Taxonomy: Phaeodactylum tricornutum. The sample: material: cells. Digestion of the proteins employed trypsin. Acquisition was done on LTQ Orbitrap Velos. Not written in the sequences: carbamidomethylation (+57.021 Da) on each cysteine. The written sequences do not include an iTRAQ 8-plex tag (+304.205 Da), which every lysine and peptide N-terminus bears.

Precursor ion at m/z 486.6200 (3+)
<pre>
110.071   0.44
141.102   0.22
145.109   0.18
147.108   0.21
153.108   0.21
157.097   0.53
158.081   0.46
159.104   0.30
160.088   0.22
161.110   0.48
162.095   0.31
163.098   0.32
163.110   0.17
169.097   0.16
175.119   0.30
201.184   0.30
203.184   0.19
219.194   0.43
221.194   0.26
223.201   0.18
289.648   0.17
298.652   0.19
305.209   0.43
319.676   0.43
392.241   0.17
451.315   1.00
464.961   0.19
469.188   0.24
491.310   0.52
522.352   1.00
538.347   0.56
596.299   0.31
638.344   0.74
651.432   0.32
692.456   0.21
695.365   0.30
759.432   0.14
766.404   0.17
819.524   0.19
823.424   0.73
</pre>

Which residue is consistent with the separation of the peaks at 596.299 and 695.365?
The interval measures 99.066 and matches valine (V), residue mass 99.068.

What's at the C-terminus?
K, that is, lysine.

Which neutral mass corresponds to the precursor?
1456.838 Da, which is the difference m/z − 1.00728 multiplied by 3.

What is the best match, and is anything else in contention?
M[Oxidation]GSVAGIAK
Assignment confidence: high

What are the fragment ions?
- 451.32: y1
- 522.35: y2
- 823.42: b6
- 305.21: intact tag
- 596.30: b3
- 695.37: b4
- 692.46: y4
- 766.40: b5

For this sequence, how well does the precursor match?
m/z (calc) = 486.6250; error = -10.4 ppm.